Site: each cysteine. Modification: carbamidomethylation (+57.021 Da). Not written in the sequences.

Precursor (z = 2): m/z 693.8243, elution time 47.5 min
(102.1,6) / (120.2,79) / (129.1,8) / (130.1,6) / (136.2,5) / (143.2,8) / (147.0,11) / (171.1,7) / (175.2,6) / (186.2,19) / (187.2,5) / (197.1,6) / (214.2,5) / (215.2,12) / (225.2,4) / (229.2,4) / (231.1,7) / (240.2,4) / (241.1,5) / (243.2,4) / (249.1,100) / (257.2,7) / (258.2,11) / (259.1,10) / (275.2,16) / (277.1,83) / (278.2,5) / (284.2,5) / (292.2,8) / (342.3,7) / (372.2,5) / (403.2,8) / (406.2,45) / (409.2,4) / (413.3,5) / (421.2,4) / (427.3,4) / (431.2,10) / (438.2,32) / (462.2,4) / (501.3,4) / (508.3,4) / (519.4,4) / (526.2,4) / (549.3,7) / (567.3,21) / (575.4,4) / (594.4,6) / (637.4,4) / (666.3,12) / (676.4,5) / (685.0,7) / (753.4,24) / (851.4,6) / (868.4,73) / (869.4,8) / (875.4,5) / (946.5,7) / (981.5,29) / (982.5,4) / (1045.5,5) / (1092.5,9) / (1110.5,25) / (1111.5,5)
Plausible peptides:
* FEELN[+0.9840]SVEYQK [99%]
Mods: deamidation on N5
Chemical formula: C62H91N13O23
Theoretical neutral mass: 1385.6351 Da
Cleavages seen: 9 of 10
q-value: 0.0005
Precursor neutral mass: 1385.634 Da
Assigned peaks:
(102.1,6) [?] / (120.2,79) [?] / (129.1,8) [y1-H2O] / (130.1,6) [?] / (136.2,5) [Imm-Y] / (143.2,8) [?] / (147.0,11) [y1] / (171.1,7) [?] / (175.2,6) [?] / (186.2,19) [?] / (187.2,5) [?] / (197.1,6) [?] / (214.2,5) [?] / (215.2,12) [?] / (225.2,4) [?] / (229.2,4) [?] / (231.1,7) [?] / (240.2,4) [?] / (241.1,5) [?] / (243.2,4) [?] / (249.1,100) [a2] / (257.2,7) [y2-H2O] / (258.2,11) [y2-NH3] / (259.1,10) [?] / (275.2,16) [y2] / (277.1,83) [b2] / (278.2,5) [?] / (284.2,5) [?] / (292.2,8) [?] / (342.3,7) [?] / (372.2,5) [?] / (403.2,8) [?] / (406.2,45) [b3] / (409.2,4) [?] / (413.3,5) [?] / (421.2,4) [y3-NH3] / (427.3,4) [?] / (431.2,10) [?] / (438.2,32) [y3] / (462.2,4) [?] / (501.3,4) [b4-H2O] / (508.3,4) [?] / (519.4,4) [b4] / (526.2,4) [?] / (549.3,7) [y4-H2O] / (567.3,21) [y4] / (575.4,4) [?] / (594.4,6) [?] / (637.4,4) [?] / (666.3,12) [y5] / (676.4,5) [?] / (685.0,7) [precursor-H2O++] / (753.4,24) [y6] / (851.4,6) [y7-NH3] / (868.4,73) [y7] / (869.4,8) [y7 iso1] / (875.4,5) [?] / (946.5,7) [?] / (981.5,29) [y8] / (982.5,4) [y8 iso1] / (1045.5,5) [?] / (1092.5,9) [y9-H2O] / (1110.5,25) [y9] / (1111.5,5) [y9 iso1]

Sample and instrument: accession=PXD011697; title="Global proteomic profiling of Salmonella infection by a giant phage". Biological source: Salmonella phage SPN3US. Experimental condition: material: cells; medium: M9CA medium with glucose. Protease for the digest: trypsin. Spectra from Orbitrap Fusion Lumos. The fragment scans are low resolution (about ±0.5 m/z).